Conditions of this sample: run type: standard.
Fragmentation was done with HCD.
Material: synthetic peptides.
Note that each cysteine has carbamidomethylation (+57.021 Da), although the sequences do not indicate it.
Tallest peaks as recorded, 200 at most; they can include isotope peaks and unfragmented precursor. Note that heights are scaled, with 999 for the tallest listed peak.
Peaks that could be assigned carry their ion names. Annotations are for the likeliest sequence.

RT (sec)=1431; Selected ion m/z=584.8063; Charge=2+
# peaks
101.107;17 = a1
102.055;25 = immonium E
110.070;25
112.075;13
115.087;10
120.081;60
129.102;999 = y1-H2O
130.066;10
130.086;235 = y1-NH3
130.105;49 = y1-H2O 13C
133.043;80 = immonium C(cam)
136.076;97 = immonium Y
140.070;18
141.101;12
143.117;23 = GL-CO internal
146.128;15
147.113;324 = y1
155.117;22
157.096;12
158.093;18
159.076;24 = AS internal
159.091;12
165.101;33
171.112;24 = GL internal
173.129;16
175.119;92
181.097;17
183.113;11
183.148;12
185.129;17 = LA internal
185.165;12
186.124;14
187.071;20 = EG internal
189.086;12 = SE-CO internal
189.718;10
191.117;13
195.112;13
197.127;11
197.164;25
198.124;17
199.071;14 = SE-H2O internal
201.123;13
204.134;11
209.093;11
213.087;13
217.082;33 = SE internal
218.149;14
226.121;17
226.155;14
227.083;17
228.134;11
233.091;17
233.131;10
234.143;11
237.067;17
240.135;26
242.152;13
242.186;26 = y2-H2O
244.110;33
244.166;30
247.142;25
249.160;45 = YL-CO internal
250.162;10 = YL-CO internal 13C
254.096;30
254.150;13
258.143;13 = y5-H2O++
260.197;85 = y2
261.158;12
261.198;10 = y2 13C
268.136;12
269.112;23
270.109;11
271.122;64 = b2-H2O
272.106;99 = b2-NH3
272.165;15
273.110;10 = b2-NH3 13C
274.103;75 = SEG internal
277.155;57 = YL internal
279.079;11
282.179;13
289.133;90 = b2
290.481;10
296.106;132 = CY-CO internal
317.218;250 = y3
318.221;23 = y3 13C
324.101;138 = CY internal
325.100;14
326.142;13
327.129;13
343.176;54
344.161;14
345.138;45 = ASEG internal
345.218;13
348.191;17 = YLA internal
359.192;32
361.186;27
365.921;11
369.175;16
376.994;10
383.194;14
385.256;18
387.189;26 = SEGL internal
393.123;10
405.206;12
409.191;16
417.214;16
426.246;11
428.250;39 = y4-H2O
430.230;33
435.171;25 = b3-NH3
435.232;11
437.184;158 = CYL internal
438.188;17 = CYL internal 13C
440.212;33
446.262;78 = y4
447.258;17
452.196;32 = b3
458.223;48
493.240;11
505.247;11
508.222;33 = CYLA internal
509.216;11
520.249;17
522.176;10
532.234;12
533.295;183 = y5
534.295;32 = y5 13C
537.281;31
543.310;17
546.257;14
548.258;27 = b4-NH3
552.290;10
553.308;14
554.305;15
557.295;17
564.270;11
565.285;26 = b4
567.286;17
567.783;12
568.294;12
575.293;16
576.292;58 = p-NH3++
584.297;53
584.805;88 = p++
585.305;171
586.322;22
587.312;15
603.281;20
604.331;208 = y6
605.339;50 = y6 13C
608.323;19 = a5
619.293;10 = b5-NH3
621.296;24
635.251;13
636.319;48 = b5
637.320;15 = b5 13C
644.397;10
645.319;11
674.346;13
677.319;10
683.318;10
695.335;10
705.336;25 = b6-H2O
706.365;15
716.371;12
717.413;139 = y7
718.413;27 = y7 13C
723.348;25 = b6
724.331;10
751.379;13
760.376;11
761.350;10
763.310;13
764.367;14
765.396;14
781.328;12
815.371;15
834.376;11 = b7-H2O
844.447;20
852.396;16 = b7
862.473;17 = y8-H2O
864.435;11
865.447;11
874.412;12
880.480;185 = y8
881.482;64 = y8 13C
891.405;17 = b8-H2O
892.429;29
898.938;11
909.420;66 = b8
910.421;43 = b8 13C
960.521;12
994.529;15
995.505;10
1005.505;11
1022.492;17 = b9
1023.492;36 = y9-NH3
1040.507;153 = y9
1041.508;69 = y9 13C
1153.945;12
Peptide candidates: {"KCYLASEGLK": "secure, 99%"}
Modifications: only the fixed ones
Calculated mass: 1167.5958 Da
Precursor error: +1.9 ppm